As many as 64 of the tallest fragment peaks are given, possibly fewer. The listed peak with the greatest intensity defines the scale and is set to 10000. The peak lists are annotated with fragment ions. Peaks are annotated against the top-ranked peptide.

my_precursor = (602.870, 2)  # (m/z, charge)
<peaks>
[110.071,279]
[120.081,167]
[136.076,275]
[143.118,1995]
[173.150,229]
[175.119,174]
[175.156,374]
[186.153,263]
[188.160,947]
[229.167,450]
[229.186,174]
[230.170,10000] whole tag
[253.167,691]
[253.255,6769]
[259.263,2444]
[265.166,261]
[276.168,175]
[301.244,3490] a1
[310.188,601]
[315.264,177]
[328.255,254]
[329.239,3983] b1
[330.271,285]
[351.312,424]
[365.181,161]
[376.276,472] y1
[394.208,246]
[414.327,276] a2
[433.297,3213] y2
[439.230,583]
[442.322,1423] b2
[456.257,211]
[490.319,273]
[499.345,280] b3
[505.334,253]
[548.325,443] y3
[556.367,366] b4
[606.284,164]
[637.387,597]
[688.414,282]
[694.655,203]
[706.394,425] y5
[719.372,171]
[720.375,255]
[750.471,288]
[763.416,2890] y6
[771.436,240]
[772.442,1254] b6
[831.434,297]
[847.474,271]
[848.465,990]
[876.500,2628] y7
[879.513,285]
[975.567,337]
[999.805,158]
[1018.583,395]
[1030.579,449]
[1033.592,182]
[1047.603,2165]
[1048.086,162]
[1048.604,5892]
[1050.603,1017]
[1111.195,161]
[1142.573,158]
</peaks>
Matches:
- [+229.1629]-VIGGTDGK[+229.1629] (99%)
Modifications: a TMT 6/10/11-plex tag on the N-terminus and a TMT 6/10/11-plex tag on K8 | Chemical formula: C47[13C]8H95N11[15N]2O16 | Calculated mass: 1203.7229 Da | Explained intensity: 48% | Bond coverage: 7 of 7 | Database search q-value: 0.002 | From protein: Laminin, alpha 3/5 (MGAL_10B077704, A0A8B6G9Q8) | Protein positions: 1312-1319 | Organism: Mytilus galloprovincialis | Precursor neutral mass: 1203.725 Da | Order taken from the database: none

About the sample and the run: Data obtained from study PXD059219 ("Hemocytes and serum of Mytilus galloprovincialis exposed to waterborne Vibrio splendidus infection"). Species sampled: Mytilus galloprovincialis. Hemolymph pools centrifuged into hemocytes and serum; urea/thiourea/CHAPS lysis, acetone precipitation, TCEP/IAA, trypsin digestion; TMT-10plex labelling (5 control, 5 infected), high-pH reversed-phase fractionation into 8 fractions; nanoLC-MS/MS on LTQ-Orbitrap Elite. Digestion of the proteins employed trypsin. Spectra from LTQ Orbitrap Elite.